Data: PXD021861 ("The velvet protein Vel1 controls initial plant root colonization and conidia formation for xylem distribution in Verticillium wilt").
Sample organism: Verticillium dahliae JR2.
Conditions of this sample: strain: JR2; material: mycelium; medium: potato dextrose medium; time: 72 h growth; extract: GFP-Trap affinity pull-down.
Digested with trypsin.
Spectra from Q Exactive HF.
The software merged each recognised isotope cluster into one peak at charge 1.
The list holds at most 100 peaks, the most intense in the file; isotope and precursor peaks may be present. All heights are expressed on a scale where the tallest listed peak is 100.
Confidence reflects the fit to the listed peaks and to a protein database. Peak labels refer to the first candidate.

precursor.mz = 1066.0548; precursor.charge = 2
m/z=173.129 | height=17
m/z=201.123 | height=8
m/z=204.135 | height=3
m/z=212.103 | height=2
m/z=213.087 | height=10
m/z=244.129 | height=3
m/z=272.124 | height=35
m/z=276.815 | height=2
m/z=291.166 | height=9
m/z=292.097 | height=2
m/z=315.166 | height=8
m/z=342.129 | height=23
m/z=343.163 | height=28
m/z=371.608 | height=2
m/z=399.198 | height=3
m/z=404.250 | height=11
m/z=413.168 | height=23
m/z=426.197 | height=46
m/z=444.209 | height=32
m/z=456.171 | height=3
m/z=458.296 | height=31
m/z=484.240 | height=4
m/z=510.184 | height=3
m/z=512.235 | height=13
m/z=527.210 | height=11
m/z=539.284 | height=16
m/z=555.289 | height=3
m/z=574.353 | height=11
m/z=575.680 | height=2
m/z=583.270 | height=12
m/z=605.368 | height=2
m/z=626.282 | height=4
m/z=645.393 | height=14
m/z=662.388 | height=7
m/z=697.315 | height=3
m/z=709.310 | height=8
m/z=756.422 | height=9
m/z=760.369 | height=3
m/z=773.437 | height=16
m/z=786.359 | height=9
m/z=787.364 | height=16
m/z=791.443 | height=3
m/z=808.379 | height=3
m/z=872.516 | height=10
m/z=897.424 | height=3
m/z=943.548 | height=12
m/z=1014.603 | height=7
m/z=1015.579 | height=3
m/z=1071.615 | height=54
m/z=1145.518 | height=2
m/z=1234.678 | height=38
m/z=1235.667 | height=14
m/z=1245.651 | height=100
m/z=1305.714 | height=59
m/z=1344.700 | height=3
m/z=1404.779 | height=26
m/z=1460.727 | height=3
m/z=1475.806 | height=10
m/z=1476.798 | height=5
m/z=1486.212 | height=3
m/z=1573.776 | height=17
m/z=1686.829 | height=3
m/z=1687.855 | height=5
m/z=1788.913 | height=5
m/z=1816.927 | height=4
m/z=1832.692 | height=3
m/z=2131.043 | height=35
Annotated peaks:
m/z 204.14: y2
m/z 291.17: y3
m/z 404.25: y4
m/z 574.35: y6
m/z 645.39: y7
m/z 872.52: y9
m/z 943.55: y10
m/z 1014.60: y11
m/z 1071.62: y12
m/z 1234.68: y13
m/z 1305.71: y14
m/z 1404.78: y15
m/z 1475.81: y16
m/z 1816.93: y19
m/z 201.12: b2
m/z 315.17: b3
m/z 897.42: b9
m/z 756.42: y8-NH3
m/z 709.31: b7-H2O
m/z 808.38: b8-H2O
m/z 173.13: a2
m/z 342.13: int PDE
m/z 413.17: int PDEA
m/z 456.17: int NPDE
m/z 512.24: int PDEAV
m/z 583.27: int PDEAVA
m/z 1476.80: y16 M+1
Likeliest peptide: SINPDEAVAYGAAVQAGILSGK
Conf.: 99%
PTMs: none
Elemental formula: C93H151N25O32
Explained intensity: 45%